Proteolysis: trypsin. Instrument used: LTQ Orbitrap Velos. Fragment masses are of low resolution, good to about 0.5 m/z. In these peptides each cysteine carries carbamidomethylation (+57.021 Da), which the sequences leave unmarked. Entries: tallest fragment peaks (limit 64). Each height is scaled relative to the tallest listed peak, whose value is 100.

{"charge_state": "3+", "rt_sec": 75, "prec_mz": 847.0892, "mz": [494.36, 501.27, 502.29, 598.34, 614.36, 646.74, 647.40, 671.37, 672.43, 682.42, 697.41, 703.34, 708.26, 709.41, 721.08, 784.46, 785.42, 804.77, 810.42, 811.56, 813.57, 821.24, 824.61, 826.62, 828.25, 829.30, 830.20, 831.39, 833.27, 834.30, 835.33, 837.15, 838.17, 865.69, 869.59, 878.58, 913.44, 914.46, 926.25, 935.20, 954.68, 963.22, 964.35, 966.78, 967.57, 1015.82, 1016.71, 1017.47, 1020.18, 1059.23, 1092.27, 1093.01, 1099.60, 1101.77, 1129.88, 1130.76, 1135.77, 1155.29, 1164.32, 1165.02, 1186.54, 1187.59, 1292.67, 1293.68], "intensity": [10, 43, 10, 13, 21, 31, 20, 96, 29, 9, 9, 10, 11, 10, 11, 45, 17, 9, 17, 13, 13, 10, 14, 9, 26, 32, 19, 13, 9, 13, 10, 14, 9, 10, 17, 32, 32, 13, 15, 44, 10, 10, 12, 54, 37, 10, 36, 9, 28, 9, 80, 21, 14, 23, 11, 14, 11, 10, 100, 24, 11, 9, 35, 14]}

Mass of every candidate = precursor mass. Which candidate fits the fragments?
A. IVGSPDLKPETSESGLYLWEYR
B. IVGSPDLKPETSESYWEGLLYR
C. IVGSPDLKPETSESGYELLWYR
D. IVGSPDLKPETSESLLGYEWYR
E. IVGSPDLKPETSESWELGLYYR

Option E.

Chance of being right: 0.99
Interpreted peaks:
m/z 501.27: y_3 +YYR
m/z 614.36: y_4 +L
m/z 671.37: y_5 +G
m/z 784.46: y_6 +L
m/z 913.44: y_7 +E
m/z 1099.60: y_8 +W
m/z 1186.54: y_9 +S
m/z 865.69: y_14++
m/z 1092.27: y_18++
m/z 1135.77: y_19++ +S
m/z 1164.32: y_20++ +G
m/z 682.42: b_7
m/z 810.42: b_8 +K
m/z 721.08: b_14++
m/z 878.58: b_16++ +WE
m/z 935.20: b_17++ +L
m/z 1020.18: b_19++ +GL
m/z 1101.77: b_20++ +Y
m/z 869.59: b_16-H2O++
m/z 954.68: b_18-H2O++
m/z 502.29: y_3 13C
m/z 672.43: y_5 13C
m/z 785.42: y_6 13C
m/z 914.46: y_7 13C
m/z 1187.59: y_9 13C